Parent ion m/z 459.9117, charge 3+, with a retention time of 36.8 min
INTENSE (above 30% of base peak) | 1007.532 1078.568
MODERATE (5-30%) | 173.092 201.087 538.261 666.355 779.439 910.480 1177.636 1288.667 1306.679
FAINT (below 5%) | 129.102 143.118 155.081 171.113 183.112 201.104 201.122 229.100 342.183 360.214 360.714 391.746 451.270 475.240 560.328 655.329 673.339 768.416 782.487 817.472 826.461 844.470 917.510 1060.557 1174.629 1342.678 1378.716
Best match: AEVAPMLKAREY
How sure: 99%
PTMs: none
Explained intensity: 88%
Cleavages seen: 8 of 11
Protein: Kelch-like protein 21 (KLHL21, Q9UJP4)
Location: 363-374
Taxon: Homo sapiens
Observed mass: 1376.713 Da
Residues the ladder does not order: A9-Y12
Fragment ions: 143.118 = int. VA-CO | 171.113 = int. VA | 173.092 = a2 | 201.087 = b2 | 201.104 = int. PM-CO | 229.100 = int. PM | 342.183 = int. PML | 538.261 = y4 | 666.355 = y5 | 779.439 = y6 | 910.480 = y7 | 1007.532 = y8 | 1060.557 = y9-H2O | 1078.568 = y9 | 1177.636 = y10 | 1288.667 = y11-H2O | 1306.679 = y11

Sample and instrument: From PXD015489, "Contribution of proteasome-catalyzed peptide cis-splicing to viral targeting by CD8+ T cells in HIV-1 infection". Organism: Homo sapiens. The study asks whether proteasome-catalyzed peptide cis-splicing generates HLA class I-bound HIV-1 epitopes on infected cells. HLA-I peptides were immunoprecipitated from HIV-1-infected and uninfected human cell lines (C8166 T cells and CD4.221 single HLA allele transfectants) and sequenced de novo by LC-MS/MS to find spliced viral peptides. Recorded for this sample: strain: C8166; material: T cell line cells; treatment: uninfected; extract: HLA class I-bound peptides (W6/32 immunoprecipitation). Protease: none. Instrument: Orbitrap Fusion Lumos.